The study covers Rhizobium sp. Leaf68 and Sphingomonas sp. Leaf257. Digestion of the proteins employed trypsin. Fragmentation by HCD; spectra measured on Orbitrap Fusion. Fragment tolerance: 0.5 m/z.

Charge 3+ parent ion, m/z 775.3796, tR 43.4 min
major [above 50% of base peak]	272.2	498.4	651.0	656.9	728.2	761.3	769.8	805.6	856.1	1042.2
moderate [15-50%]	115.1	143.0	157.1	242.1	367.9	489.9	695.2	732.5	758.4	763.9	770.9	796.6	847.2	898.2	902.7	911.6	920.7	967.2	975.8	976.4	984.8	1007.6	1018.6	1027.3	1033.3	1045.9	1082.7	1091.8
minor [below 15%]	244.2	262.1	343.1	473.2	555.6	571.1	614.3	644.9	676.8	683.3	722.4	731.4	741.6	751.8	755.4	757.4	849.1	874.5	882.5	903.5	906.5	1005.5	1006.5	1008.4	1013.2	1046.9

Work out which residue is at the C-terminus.
Residue: arginine (R).

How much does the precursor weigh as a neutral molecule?
That works out to 2323.117 Da: (m/z − 1.00728) × 3.

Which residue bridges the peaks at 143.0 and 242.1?
The gap equals 99.1 and corresponds to valine (V), which has a residue mass of 99.1.

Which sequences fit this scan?
[Carbamyl]-VVDQETGAELEDNRPAREPR
Posterior probability: 85%
Other contenders: another sequence or form (confidence 15%)

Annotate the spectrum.
115.1 = a1, 143.0 = b1, 157.1 = y1-H2O, 242.1 = b2, 272.2 = y2, 498.4 = y8++, 571.1 = y15+++, 614.3 = b5, 676.8 = y11++, 695.2 = y18+++, 722.4 = b13++, 728.2 = y19+++, 732.5 = y12-H2O++, 741.6 = y12++, 755.4 = b7-NH3, 805.6 = y14++, 849.1 = b15++, 856.1 = y15++, 920.7 = y16++, 984.8 = y17++, 1027.3 = b18++, 1042.2 = y18++, 1082.7 = y19-H2O++, 1091.8 = y19++

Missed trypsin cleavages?
No cut occurred after R17, so the count is 1.